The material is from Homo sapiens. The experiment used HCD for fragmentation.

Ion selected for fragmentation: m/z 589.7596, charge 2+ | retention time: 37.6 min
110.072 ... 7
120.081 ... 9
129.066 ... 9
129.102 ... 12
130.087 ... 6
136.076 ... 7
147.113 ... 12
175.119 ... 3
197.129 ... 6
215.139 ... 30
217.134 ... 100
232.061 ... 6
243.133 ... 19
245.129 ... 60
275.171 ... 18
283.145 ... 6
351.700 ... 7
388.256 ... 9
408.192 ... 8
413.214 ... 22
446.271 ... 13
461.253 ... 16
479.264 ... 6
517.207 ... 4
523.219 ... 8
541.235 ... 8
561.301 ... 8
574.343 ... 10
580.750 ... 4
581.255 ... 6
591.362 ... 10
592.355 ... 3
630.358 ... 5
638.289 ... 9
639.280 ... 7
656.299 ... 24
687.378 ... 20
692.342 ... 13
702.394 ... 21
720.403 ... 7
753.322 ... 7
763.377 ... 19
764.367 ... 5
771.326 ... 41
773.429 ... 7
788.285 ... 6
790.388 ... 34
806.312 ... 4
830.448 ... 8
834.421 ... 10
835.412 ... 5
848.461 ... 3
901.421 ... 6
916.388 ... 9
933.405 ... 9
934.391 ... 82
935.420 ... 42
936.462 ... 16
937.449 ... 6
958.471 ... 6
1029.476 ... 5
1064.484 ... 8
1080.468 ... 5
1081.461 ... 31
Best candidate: PFYN(deam)QDHEK
Match probability: 99%
Bond coverage: 6 of 8 | Precursor neutral mass: 1177.505 Da
Peak annotations: y(1) at 147.11, y(3) at 413.21, y(5) at 656.30, y(6) at 771.33, y(7) at 934.39, y(8) at 1081.46, y(8)^2 at 541.24, b(2) at 245.13, b(3) at 408.19, b(4) at 523.22, y(1)-H2O at 129.10, y(1)-NH3 at 130.09, y(5)-H2O at 638.29, y(5)-NH3 at 639.28, y(6)-H2O at 753.32, y(7)-H2O at 916.39, a(2) at 217.13, parent-H2O^2 at 580.75, immonium H at 110.07, immonium F at 120.08, immonium Y at 136.08